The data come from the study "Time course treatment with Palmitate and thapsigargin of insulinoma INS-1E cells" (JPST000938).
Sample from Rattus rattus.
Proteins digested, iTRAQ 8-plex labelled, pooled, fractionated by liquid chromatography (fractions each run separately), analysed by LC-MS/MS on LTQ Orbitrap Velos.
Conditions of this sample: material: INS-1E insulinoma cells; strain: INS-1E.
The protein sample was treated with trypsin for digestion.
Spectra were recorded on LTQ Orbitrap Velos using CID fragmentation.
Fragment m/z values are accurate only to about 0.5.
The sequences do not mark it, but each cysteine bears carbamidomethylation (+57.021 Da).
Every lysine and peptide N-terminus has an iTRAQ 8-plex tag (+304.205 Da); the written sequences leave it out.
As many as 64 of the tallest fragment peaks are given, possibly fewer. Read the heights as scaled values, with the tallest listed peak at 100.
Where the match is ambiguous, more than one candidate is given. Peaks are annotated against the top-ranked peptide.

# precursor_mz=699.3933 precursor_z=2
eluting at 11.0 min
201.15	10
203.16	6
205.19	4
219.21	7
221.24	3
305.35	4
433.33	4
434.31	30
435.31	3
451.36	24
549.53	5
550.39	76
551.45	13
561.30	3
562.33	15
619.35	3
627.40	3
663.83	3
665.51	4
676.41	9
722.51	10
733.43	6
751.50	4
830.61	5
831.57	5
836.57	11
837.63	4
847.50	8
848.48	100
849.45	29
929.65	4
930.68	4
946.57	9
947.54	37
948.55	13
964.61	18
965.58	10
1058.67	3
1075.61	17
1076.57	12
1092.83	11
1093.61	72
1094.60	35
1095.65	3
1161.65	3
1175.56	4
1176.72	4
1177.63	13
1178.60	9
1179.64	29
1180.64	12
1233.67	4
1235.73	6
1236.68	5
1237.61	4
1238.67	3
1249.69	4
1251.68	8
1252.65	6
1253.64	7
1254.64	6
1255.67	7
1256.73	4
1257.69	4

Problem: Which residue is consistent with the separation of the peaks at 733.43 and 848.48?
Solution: The spacing comes out at 115.05. That corresponds to aspartate (D), residue mass 115.03.

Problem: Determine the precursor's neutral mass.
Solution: The m/z less the proton mass (1.00728), all multiplied by 2, is 1396.772 Da.

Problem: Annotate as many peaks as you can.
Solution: [(433.33, "y1-H2O"), (434.31, "b1"), (435.31, "b1 M+1"), (451.36, "y1"), (550.39, "y2"), (551.45, "y2 M+1"), (562.33, "b2"), (665.51, "y3"), (676.41, "b3"), (722.51, "y4"), (733.43, "b4"), (831.57, "b5-NH3"), (836.57, "y5"), (837.63, "y5 M+1"), (848.48, "b5"), (849.45, "b5 M+1"), (929.65, "b6-H2O"), (946.57, "y6-H2O"), (947.54, "b6"), (948.55, "b6 M+1"), (964.61, "y6"), (965.58, "y6 M+1")]

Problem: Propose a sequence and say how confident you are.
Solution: EQNGDVK (0.99)

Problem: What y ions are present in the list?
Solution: y1, y2, y3, y4, y5 and y6.

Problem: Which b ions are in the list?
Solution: b1, b2, b3, b4, b5 and b6.

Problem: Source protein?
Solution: 26S proteasome non-ATPase regulatory subunit 12 (Psmd12, Q5XIC6, Rattus norvegicus), residues 154 to 160 (shared; other genes: 1).

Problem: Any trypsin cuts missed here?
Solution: Missed sites: 0.